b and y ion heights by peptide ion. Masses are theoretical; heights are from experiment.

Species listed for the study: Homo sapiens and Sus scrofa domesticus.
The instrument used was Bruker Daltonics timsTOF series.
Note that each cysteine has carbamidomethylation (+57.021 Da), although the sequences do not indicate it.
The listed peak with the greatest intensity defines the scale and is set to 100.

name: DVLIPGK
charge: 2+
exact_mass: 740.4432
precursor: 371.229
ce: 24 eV
ions:
  204.1343: 40  # y2
  301.1870: 67  # y3
  328.1867: 24  # b3
  414.2711: 33  # y4
  527.3552: 100  # y5

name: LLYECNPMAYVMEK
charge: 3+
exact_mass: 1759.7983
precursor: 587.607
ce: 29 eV
ions:
  407.1959: 73  # y3
  436.2062: 76  # y7 2+
  484.7326: 100  # y8 2+
  506.2643: 69  # y4
  669.3276: 78  # y5
  679.3120: 44  # b5
  740.3647: 77  # y6
  793.3549: 86  # b6
  871.4052: 51  # y7
  968.4580: 23  # y8
  1082.5009: 10  # y9

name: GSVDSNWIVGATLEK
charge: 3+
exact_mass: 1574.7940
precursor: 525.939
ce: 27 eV
ions:
  244.1292: 100  # b3
  415.7527: 47  # y8 2+
  490.2871: 40  # y4
  618.3457: 80  # y6
  717.4141: 63  # y7
  746.3104: 21  # b7
  830.4982: 50  # y8
  1016.5775: 34  # y9
  1300.6532: 8  # b13

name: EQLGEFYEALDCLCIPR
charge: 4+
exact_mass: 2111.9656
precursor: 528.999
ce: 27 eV
ions:
  272.1717: 61  # y2
  371.1925: 20  # b3
  428.2140: 35  # b4
  523.7597: 100  # y8 2+
  545.2864: 68  # y4
  557.2566: 36  # b5
  658.3705: 51  # y5
  704.3250: 39  # b6
  705.3312: 42  # y11 2+
  818.4011: 19  # y6
  867.3883: 22  # b7
  933.4281: 64  # y7
  996.4309: 30  # b8
  1046.5122: 36  # y8
  1067.4680: 36  # b9

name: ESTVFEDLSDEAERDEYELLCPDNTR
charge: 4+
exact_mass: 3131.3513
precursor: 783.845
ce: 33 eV
ions:
  301.6483: 52  # y5 2+
  318.1296: 25  # b3
  381.6636: 45  # y6 2+
  390.2096: 35  # y3
  417.1980: 62  # b4
  505.2365: 60  # y4
  564.2664: 33  # b5
  602.2892: 100  # y5
  693.3090: 29  # b6
  762.3199: 84  # y6
  808.3359: 62  # b7
  875.4040: 67  # y7
  926.8896: 63  # b16 2+
  1062.9606: 45  # y17 2+
  1072.9425: 41  # b18 2+
  1106.4766: 29  # y18 2+
  1129.4846: 57  # b19 2+

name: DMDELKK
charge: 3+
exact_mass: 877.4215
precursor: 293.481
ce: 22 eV
ions:
  275.2078: 63  # y2
  316.6843: 87  # y5 2+
  388.2918: 56  # y3
  517.3344: 65  # y4
  632.3614: 100  # y5

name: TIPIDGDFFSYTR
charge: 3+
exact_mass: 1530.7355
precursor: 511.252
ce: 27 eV
ions:
  276.1666: 39  # y2
  439.2299: 44  # y3
  526.2620: 100  # y4
  659.3091: 63  # y11 2+
  673.3304: 39  # y5
  820.3988: 29  # y6
  859.4196: 42  # b8
  1107.4741: 6  # y9
  1220.5582: 6  # y10

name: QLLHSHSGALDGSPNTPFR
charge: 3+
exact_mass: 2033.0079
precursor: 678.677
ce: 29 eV
ions:
  242.1499: 45  # b2
  355.2340: 36  # b3
  808.3948: 40  # b16 2+
  840.3979: 64  # y16 2+
  896.9399: 100  # y17 2+

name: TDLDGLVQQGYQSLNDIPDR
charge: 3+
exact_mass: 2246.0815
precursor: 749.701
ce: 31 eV
ions:
  217.0819: 28  # b2
  290.1459: 29  # y2
  387.1987: 100  # y3
  421.7220: 31  # y7 2+
  445.1929: 37  # b4
  500.2827: 27  # y4
  502.2144: 21  # b5
  610.7990: 24  # y10 2+
  615.2985: 52  # b6
  615.3097: 55  # y5
  639.3097: 36  # y11 2+
  703.3389: 45  # y12 2+
  714.3668: 17  # b7
  729.3526: 23  # y6
  767.3682: 43  # y13 2+
  816.9025: 39  # y14 2+
  842.4254: 5  # b8
  842.4366: 10  # y7
  901.9552: 39  # y16 2+
  929.4687: 39  # y8
  1027.5055: 22  # b10
  1057.5272: 4  # y9

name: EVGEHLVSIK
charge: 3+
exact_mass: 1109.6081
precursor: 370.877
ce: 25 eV
ions:
  260.1969: 82  # y2
  347.2289: 100  # y3
  348.7238: 85  # y6 2+
  413.2451: 85  # y7 2+
  441.7558: 62  # y8 2+
  446.2973: 21  # y4
  559.3813: 49  # y5
  696.4403: 39  # y6

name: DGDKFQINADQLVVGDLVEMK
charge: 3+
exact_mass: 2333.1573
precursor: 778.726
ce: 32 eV
ions:
  407.1959: 47  # y3
  416.1776: 28  # b4
  495.2380: 100  # b9 2+
  552.7515: 70  # b10 2+
  615.8417: 69  # y11 2+
  616.7808: 11  # b11 2+
  673.3228: 95  # b12 2+
  691.3046: 49  # b6
  722.8570: 63  # b13 2+
  791.3968: 67  # y7
  804.3887: 74  # b7
  858.4154: 59  # b16 2+
  890.4652: 77  # y8
  918.4316: 23  # b8
  989.4687: 37  # b9
  989.5336: 48  # y9
  1102.6177: 11  # y10
  1104.4956: 52  # b10
  1345.6383: 62  # b12

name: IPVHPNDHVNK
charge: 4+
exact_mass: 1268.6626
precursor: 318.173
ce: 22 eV
ions:
  261.1557: 44  # y2
  360.2242: 82  # y3
  480.7359: 100  # y8 2+
  497.2831: 49  # y4
  562.2858: 60  # b10 2+
  612.3100: 19  # y5
  726.3529: 47  # y6
  823.4057: 78  # y7